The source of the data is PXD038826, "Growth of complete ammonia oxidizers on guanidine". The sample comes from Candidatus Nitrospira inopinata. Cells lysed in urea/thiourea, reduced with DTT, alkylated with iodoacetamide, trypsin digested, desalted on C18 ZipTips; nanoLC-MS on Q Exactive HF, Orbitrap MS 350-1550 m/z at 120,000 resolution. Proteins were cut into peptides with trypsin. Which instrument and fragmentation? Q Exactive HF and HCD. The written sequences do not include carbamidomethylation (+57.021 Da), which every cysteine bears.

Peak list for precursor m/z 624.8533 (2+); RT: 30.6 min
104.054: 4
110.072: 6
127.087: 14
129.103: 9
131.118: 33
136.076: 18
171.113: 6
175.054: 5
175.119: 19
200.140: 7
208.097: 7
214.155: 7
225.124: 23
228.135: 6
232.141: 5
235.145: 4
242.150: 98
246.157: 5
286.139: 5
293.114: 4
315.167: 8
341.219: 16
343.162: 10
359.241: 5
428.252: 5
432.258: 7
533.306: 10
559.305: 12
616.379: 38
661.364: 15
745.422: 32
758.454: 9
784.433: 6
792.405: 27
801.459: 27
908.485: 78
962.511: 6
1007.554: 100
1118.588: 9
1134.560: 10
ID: IQVYEGTVIAR (secure)
Mods: none
Elemental formula: C56H93N15O17
Theoretical neutral mass: 1247.6874 Da
Explained intensity: 67%
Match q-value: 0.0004
From protein: Large ribosomal subunit protein bL19 (rplS, A0A0S4KV06)
Location: 39-49
Measured neutral mass: 1247.692 Da
Order not fixed by the main ion series: I1-Q2, G6-V8
Interpreted peaks:
104.054: 4 ?
110.072: 6 ?
127.087: 14 ?
129.103: 9 ?
131.118: 33 ?
136.076: 18 imm. Y
171.113: 6 ?
175.054: 5 ?
175.119: 19 y1
200.140: 7 QV-CO internal
208.097: 7 ?
214.155: 7 a2
225.124: 23 b2-NH3
228.135: 6 QV internal
232.141: 5 ?
235.145: 4 ?
242.150: 98 b2
246.157: 5 y2
286.139: 5 ?
293.114: 4 YE internal
315.167: 8 ?
341.219: 16 b3
343.162: 10 ?
359.241: 5 y3
428.252: 5 ?
432.258: 7 ?
533.306: 10 ?
559.305: 12 y10-H2O++
616.379: 38 y6
661.364: 15 ?
745.422: 32 y7
758.454: 9 ?
784.433: 6 ?
792.405: 27 ?
801.459: 27 ?
908.485: 78 y8
962.511: 6 ?
1007.554: 100 y9
1118.588: 9 y10-NH3
1134.560: 10 ?